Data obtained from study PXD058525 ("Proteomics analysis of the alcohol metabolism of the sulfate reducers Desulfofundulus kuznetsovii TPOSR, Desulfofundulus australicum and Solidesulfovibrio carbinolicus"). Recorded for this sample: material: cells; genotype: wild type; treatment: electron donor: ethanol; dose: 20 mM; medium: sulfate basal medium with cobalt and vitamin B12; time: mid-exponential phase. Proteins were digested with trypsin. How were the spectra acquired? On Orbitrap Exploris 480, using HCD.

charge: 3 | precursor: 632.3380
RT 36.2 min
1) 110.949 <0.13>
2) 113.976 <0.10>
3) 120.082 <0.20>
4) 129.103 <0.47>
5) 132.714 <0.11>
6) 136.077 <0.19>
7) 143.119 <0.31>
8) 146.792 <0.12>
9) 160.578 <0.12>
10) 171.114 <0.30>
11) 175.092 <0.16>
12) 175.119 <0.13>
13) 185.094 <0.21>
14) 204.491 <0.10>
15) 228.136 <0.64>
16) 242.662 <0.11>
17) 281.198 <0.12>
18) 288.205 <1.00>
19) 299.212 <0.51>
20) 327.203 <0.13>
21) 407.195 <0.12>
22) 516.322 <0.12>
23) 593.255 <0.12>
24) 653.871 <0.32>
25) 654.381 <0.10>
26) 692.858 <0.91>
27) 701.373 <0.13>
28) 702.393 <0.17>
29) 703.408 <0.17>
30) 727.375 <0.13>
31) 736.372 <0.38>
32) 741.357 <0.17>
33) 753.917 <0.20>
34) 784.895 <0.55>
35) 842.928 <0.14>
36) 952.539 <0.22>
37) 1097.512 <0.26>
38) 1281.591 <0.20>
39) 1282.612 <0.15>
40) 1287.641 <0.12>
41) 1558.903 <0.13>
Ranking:
1. GLGVPSPYGDHLWLDIR (prob. 0.99)
Chemical formula: C88H131N23O24
Monoisotopic mass: 1893.9737 Da
Backbone bonds with an ion: 11 of 16
Protein: succinate dehydrogenase (C3Y92_04765, A0A4P6HHJ3)
Observed mass: 1893.992 Da
Fragment assignments: 288.21 (y_2), 692.86 (y_11^2), 228.14 (b_3), 784.90 (y_13^2), 736.37 (y_12^2), 143.12 (a_2), 171.11 (b_2), 952.54 (y_7), 185.09 (internal PS), 136.08 (immonium Y), 702.39 (y_5), 175.12 (y_1), 327.20 (b_4), 727.38 (y_12-H2O^2), 1287.64 (y_10), 516.32 (y_4)